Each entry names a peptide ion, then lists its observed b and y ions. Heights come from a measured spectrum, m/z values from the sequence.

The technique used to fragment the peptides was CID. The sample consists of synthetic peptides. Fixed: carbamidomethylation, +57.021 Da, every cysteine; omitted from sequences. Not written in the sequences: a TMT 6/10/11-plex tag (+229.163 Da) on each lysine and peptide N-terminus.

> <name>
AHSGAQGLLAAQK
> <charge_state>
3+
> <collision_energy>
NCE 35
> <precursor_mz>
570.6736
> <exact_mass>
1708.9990
|MZ|abundance|label|
|-----|-----|-----|
|376.28|31|y1|
|380.25|3|y5^2|
|391.21|4|b6^2|
|419.72|9|b7^2|
|438.27|1|b2|
|476.26|37|b8^2|
|504.33|38|y2|
|532.81|100|b9^2|
|575.37|5|y3|
|603.84|72|b11^2|
|646.41|26|y4|
|653.36|2|b5|
|667.87|29|b12^2|
|759.49|9|y5|
|781.42|1|b6|
|929.60|1|y7|
|951.52|1|b8|
//

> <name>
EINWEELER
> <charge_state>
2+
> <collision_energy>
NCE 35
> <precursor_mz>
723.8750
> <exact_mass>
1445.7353
|MZ|abundance|label|
|-----|-----|-----|
|304.16|3|y2|
|359.21|34|b1|
|417.25|34|y3|
|472.30|17|b2|
|546.29|49|y4|
|586.34|36|b3|
|675.33|10|y5|
|772.42|34|b4|
|861.41|20|y6|
|901.46|78|b5|
|975.45|39|y7|
|1030.50|100|b6|
|1088.54|50|y8|
|1143.59|32|b7|
|1272.63|65|b8|
//

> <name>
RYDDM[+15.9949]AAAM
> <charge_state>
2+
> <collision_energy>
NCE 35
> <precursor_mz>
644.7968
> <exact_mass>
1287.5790
|MZ|abundance|label|
|-----|-----|-----|
|221.10|3|y2|
|363.17|1|y4|
|386.27|3|b1|
|390.20|25|b4^2|
|463.72|7|b5^2|
|499.23|15|b6^2|
|510.21|9|y5|
|534.75|64|b7^2|
|549.33|2|b2|
|570.27|100|b8^2|
|625.23|5|y6|
|664.36|30|b3|
|779.39|44|b4|
|926.42|2|b5|
|997.46|2|b6|
|1068.50|8|b7|
|1139.54|4|b8|
//

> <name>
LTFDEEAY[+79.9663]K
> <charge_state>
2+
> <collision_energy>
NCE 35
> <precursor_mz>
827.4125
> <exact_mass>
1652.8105
|MZ|abundance|label|
|-----|-----|-----|
|343.25|17|b1|
|376.28|15|y1|
|444.30|11|b2|
|591.37|9|b3|
|619.31|7|y2|
|690.34|21|y3|
|706.40|100|b4|
|819.39|6|y4|
|835.44|12|b5|
|948.43|19|y5|
|964.48|23|b6|
|1035.52|11|b7|
|1063.45|16|y6|
|1210.52|14|y7|
|1278.55|8|b8|
|1311.57|22|y8|
//

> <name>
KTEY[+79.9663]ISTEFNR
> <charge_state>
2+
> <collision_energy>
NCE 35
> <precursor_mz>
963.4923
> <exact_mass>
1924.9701
|MZ|abundance|label|
|-----|-----|-----|
|289.16|2|y2|
|436.23|66|y3|
|565.27|29|y4|
|587.43|100|b1|
|630.84|2|b6^2|
|666.32|25|y5|
|670.28|27|y10^2|
|688.48|24|b2|
|745.88|20|b8^2|
|753.35|61|y6|
|817.52|69|b3|
|819.42|15|b9^2|
|866.44|46|y7|
|876.44|79|b10^2|
|1060.55|18|b4|
|1109.47|54|y8|
|1173.63|47|b5|
|1238.51|8|y9|
|1260.66|6|b6|
|1339.56|89|y10|
|1361.71|2|b7|
|1490.75|38|b8|
|1637.82|19|b9|
|1751.87|29|b10|
//

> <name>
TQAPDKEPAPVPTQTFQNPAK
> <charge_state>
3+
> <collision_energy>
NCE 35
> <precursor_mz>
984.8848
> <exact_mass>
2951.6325
|MZ|abundance|label|
|-----|-----|-----|
|331.22|4|b1|
|376.28|17|y1|
|447.31|4|y2|
|459.28|12|b2|
|530.31|20|b3|
|544.37|54|y3|
|550.33|7|b6^2|
|581.82|1|y8^2|
|614.85|49|b7^2|
|627.37|3|b4|
|658.41|25|y4|
|663.38|17|b8^2|
|680.87|23|y10^2|
|698.90|87|b9^2|
|742.39|56|b5|
|747.42|17|b10^2|
|778.94|12|y12^2|
|786.47|15|y5|
|796.96|100|b11^2|
|845.48|4|b12^2|
|862.98|12|y14^2|
|896.01|9|b13^2|
|933.54|21|y6|
|960.04|13|b14^2|
|1010.56|6|b15^2|
|1034.58|19|y7|
|1084.09|13|b16^2|
|1099.65|5|b6|
|1106.13|46|y16^2|
|1148.12|26|b17^2|
|1162.64|6|y8|
|1163.64|4|y17^2|
|1205.14|54|b18^2|
|1212.17|31|y18^2|
|1228.69|29|b7|
|1247.69|8|y19^2|
|1253.67|2|b19^2|
|1263.69|6|y9|
|1289.19|11|b20^2|
|1311.72|4|y20^2|
|1325.75|2|b8|
|1360.74|96|y10|
|1396.78|25|b9|
|1459.81|3|y11|
|1556.86|23|y12|
|1592.90|31|b11|
|1627.90|1|y13|
|1724.95|13|y14|
|1854.00|1|y15|
//